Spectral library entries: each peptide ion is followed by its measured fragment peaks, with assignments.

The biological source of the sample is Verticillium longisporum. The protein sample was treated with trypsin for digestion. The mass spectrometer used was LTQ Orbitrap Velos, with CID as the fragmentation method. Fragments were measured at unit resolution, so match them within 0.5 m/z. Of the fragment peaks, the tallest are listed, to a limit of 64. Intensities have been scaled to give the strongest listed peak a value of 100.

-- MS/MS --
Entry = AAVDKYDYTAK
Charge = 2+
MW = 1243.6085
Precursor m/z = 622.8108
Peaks
1116.50/7
1102.58/14 y9
1098.55/28 b10
1080.56/10 b10-H2O
1028.79/4 b9 isotope
1027.61/12 b9
1009.47/4 b9-H2O
1004.53/13 y8 isotope
1003.48/57 y8
985.59/7 y8-H2O
956.39/8
926.49/8 b8
889.63/10 y7 isotope
888.54/47 y7
857.62/4
839.39/5
764.48/11 b7 isotope
763.42/67 b7
761.42/20 y6 isotope
760.35/95 y6
742.31/7 y6-H2O
648.35/10 b6
614.48/37
613.65/88 parent-H2O 2+
611.45/5
606.32/5
605.32/40
604.66/23
603.16/4
601.10/8
598.04/6
597.17/23
588.23/11
587.29/30 y10 2+
552.44/27
551.81/100 y9 2+
542.91/9 y9-H2O 2+
522.43/5
508.25/9
507.35/34
505.59/4
503.45/12
502.45/36 y8 2+
493.77/6
485.44/5 b5
483.35/7 y4 isotope
482.34/66 y4
480.38/4
476.29/17
464.50/17
448.24/8
444.77/10 y7 2+
436.53/5
389.28/4
377.06/22
360.31/8
357.28/14 b4
343.35/4
325.33/5
319.16/6 y3
263.17/6
244.24/7
226.27/11
218.08/7 y2
Confidence in the match: 99%